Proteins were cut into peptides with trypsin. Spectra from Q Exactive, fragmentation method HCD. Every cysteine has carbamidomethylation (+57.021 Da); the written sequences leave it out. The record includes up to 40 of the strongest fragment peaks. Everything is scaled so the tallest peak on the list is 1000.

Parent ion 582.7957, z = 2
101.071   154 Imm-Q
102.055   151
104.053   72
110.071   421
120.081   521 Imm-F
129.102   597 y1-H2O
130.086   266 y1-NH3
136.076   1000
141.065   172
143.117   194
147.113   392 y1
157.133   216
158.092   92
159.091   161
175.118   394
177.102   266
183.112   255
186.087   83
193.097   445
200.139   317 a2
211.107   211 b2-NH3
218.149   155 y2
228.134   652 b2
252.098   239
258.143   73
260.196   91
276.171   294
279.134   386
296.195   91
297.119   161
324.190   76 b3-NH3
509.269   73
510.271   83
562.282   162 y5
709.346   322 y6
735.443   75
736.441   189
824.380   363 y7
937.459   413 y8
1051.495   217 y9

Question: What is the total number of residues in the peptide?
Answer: 10 residues long.

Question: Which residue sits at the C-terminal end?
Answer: Lysine [K].

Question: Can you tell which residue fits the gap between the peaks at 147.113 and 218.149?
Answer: The spacing comes out at 71.036. That corresponds to alanine (A), residue mass 71.037.

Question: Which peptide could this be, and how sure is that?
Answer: INLDFDQTAK (confidence 99%)

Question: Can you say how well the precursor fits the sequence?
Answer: Against the calculated m/z of 582.7984, the error is -4.6 ppm.

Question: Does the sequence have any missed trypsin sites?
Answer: None were missed.

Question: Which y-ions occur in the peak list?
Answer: y1, y2, y5, y6, y7, y8 and y9.